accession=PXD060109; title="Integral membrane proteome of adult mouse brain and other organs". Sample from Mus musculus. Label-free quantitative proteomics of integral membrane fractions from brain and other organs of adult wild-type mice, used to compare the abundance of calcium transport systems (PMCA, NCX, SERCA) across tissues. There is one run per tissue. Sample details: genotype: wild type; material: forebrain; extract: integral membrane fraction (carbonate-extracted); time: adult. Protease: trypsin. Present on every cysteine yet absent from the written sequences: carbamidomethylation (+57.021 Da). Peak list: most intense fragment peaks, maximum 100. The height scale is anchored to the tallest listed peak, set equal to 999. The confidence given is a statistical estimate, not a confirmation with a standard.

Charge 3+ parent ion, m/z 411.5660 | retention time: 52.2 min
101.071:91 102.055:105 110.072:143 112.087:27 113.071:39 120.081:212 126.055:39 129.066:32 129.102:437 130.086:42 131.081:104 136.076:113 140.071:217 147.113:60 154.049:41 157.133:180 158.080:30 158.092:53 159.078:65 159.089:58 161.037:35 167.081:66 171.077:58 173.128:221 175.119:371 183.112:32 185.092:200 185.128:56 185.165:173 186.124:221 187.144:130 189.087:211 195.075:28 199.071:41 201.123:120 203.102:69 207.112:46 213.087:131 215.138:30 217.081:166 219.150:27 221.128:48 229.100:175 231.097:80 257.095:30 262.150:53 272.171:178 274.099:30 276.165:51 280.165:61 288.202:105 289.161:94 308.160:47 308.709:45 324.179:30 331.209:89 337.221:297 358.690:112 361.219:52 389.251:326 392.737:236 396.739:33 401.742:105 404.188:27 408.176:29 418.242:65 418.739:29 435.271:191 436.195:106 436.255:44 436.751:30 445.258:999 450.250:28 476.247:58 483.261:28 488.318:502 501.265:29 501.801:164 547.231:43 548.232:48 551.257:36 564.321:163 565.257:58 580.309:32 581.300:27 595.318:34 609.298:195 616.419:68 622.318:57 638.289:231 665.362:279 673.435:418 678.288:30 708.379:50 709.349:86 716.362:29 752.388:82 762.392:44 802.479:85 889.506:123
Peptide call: ETISEGKVTLR
Probability correct: 99%
Mods: none; Chemical formula: C52H93N15O19; Precursor error: -0.8 ppm; Residues the ladder does not order: E1-T2
Interpreted peaks:
- y1 +R, 175.119
- y2 +L, 288.202
- y3 +T, 389.251
- y4 +V, 488.318
- y5 +K, 616.419
- y5 2+, 308.709
- y6 +G, 673.435
- y6 2+, 337.221
- y7 +E, 802.479
- y7 2+, 401.742
- y8 +S, 889.506
- y8 2+, 445.258
- y9 2+ +I, 501.801
- b2 +ET, 231.097
- y1-NH3, 158.092
- y3-H2O 2+, 186.124
- y7-H2O 2+, 392.737
- y8-H2O 2+, 436.255
- b2-H2O, 213.087
- a1, 102.055
- a2, 203.102
- int(IS-CO), 173.128
- int(IS-H2O), 183.112
- int(TI-CO), 187.144
- int(SE-CO), 189.087
- int(SE-H2O), 199.071
- int(IS), 201.123
- int(TI), 215.138
- int(SE), 217.081
- Imm-R-NH3, 112.087